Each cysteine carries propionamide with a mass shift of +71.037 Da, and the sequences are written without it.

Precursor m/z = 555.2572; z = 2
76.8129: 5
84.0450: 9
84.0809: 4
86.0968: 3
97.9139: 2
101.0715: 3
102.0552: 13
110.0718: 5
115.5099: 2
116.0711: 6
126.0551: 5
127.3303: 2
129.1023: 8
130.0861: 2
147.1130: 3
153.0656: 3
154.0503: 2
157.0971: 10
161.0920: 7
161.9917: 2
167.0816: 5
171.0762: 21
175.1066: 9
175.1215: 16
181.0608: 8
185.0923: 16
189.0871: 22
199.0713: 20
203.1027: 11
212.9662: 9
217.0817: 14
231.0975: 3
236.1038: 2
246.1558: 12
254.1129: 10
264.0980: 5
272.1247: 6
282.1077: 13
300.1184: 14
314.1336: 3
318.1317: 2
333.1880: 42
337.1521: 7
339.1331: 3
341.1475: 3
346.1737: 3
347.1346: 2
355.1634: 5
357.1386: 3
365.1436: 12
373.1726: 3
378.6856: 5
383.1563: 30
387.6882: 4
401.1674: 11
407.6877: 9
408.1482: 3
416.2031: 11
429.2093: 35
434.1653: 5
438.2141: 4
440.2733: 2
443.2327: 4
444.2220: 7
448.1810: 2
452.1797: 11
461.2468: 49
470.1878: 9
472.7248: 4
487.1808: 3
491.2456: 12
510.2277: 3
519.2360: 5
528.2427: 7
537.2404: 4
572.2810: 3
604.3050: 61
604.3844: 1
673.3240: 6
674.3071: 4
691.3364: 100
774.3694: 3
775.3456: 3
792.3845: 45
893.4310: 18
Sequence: ESTTSE(me)QSAR [good]
Chemical formula: C42H72N14O21
Theoretical neutral mass: 1108.4996 Da
Error: +0.2 ppm
Share of listed intensity explained: 61%
Backbone bonds with an ion: 8 of 9
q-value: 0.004
Organism: Bos taurus
Fragment annotation:
imm E-18: 84.0450
imm Q: 101.0715
a1: 102.0552
int. TT-28: 175.1066
y1: 175.1215
int. TT-18: 185.0923
a2: 189.0871
b2-18: 199.0713
int. TT: 203.1027
b2: 217.0817
int. SE(me): 231.0975
y2: 246.1558
int. E(me)Q-18: 254.1129
int. E(me)Q: 272.1247
b3-18: 300.1184
b3: 318.1317
y3: 333.1880
y6^2+: 346.1737
y7-18^2+: 387.6882
b4-18: 401.1674
y8-18^2+: 438.2141
y4-18: 443.2327
y4-17: 444.2220
y4: 461.2468
y5: 604.3050
y6-18: 673.3240
y6-17: 674.3071
y6: 691.3364
y7-18: 774.3694
y7: 792.3845
y8: 893.4310

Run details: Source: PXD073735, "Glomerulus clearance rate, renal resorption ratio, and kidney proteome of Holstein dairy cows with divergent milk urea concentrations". Sample from Bos taurus. Sample conditions: strain: German Holstein; material: kidney cortex and medulla; medium: total mixed ration, 15% crude protein. Protein cleavage by trypsin. The mass spectrometer used for acquisition was Q Exactive HF.